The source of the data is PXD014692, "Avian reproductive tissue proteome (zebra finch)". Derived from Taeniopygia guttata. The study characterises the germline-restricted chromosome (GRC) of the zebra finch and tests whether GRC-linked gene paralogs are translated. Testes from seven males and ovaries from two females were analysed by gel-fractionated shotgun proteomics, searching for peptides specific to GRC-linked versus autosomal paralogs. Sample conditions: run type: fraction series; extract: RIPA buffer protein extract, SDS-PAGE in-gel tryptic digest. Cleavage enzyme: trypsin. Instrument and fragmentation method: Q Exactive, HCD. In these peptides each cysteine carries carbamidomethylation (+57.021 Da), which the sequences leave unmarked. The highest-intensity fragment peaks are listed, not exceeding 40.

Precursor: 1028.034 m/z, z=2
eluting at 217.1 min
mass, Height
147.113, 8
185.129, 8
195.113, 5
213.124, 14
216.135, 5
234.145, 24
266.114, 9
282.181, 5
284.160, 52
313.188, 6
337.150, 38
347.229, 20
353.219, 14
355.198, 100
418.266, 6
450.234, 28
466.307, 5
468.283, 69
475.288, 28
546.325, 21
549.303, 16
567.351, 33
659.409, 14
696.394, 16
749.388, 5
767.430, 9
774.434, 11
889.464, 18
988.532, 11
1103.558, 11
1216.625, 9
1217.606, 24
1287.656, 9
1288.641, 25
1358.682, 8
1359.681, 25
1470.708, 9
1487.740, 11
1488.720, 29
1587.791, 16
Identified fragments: no assignments
Match: no confident match
Observed mass: 2054.053 Da